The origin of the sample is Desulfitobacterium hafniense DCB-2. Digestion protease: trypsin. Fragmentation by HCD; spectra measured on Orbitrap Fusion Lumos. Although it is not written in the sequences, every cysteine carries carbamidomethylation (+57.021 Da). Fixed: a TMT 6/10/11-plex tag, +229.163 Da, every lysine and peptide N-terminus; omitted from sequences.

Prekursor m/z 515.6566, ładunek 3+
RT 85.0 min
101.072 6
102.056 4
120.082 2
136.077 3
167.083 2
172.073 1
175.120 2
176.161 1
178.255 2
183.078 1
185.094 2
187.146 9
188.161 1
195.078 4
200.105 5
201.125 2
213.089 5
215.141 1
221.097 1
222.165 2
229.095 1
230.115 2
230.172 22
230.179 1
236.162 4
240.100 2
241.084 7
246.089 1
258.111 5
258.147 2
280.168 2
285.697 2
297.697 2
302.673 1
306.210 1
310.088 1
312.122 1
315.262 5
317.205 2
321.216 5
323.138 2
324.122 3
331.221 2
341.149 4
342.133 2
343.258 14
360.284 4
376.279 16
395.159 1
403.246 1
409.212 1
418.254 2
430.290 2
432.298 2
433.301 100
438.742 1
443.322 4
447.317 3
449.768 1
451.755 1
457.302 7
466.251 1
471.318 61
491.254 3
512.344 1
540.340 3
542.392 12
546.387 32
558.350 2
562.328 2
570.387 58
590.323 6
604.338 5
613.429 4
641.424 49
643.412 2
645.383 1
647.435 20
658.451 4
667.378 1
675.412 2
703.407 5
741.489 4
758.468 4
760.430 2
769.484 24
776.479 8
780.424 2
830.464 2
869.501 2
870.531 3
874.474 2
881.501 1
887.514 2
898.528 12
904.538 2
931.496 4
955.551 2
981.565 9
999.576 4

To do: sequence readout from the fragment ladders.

For the precursor at m/z 515.6566 in charge state 3+, the neutral mass is 1543.948 Da.

y series, read from the C-terminus, beginning at water plus a proton (19.018):
y1 376.279: +357.261 = K(+229.16)
y2 433.301: +57.022 = G
y3 546.387: +113.086 = L/I
y4 647.435: +101.048 = T
y5 776.479: +129.044 = E
y6 904.538: +128.059 = Q
Gap between the last y ion and the whole peptide (MH+): 640.42 = a gap of unknown composition

The b-ion series, read from the N-terminus, with a start of 1.007 (one proton):
b1 343.258: +342.251 = L/I with the terminal +229.16
b2 471.318: +128.060 = Q
b3 570.387: +99.069 = V
b4 641.424: +71.037 = A
b5 769.484: +128.060 = Q
b6 898.528: +129.044 = E
b7 999.576: +101.048 = T
Final b -> MH+ less water: 527.37 = a gap of unknown composition

Peptide matched to the spectrum: LQVAQETLGK, computed mass 1543.934 Da. The ladders do not distinguish L from I.

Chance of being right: 99%
Fragment assignments: 376.279 (y1) | 433.301 (y2) | 546.387 (y3) | 647.435 (y4) | 776.479 (y5) | 904.538 (y6) | 343.258 (b1) | 471.318 (b2) | 570.387 (b3) | 641.424 (b4) | 769.484 (b5) | 898.528 (b6) | 999.576 (b7) | 758.468 (y5-H2O) | 887.514 (y6-NH3) | 881.501 (b6-NH3) | 981.565 (b7-H2O) | 315.262 (a1) | 443.322 (a2) | 542.392 (a3) | 613.429 (a4) | 741.489 (a5) | 870.531 (a6) | 187.146 (TL-CO internal) | 200.105 (AQ internal) | 215.141 (TL internal) | 230.115 (QE-CO internal) | 240.100 (QE-H2O internal) | 258.111 (QE internal) | 101.072 (immonium Q) | 102.056 (immonium E) | 230.172 (intact tag)